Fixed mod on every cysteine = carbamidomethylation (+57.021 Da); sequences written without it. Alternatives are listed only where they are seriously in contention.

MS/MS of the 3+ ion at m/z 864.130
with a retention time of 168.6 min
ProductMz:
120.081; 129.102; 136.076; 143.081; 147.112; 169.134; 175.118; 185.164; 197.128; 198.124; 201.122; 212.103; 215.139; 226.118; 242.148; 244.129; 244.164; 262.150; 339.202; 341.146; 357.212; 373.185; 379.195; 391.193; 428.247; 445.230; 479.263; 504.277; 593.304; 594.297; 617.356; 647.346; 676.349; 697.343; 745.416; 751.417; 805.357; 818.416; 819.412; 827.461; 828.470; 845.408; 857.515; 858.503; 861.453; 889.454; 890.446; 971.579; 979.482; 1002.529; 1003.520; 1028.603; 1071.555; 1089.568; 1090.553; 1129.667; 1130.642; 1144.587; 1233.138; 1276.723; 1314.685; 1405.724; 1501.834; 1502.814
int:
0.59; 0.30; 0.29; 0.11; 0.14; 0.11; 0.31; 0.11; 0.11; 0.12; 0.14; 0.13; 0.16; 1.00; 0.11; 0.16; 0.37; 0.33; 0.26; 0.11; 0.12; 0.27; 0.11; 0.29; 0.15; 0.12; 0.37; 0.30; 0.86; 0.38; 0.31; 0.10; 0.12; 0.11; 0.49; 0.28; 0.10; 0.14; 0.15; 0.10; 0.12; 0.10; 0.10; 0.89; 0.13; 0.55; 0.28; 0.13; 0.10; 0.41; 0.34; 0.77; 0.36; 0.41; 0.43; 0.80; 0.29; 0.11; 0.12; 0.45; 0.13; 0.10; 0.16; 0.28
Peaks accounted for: {"imm F": 120.081, "y1": 175.118, "PQ-CO internal": 198.124, "a2": 201.122, "NP internal": 212.103, "PQ internal": 226.118, "LQ internal": 242.148, "y4-NH3++": 244.129, "y2": 262.150, "y3-H2O": 373.185, "y3": 391.193, "b8++": 445.230, "b4": 479.263, "y4": 504.277, "b5": 593.304, "y5": 617.356, "y6": 745.416, "y13++": 751.417, "b7": 818.416, "y7": 858.503, "a8": 861.453, "b8": 889.454, "y8": 971.579, "b9": 1002.529, "y9": 1028.603, "b10-H2O": 1071.555, "b10": 1089.568, "y10": 1129.667, "y11": 1276.723, "b12": 1314.685, "y13": 1501.834}
First choice: DIIHNPQALSPQFTGILQLLQ(deam)SR [90%]
Monoisotopic mass: 2589.3915 Da; Bonds covered: 17 of 22; Source protein: Integrator complex subunit 3 (INTS3, Q68E01); Location: 274-296; Neutral mass: 2589.368 Da

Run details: In terms of species, the sample is from Homo sapiens. Protease for the digest: trypsin. Note that fragmentation was by HCD.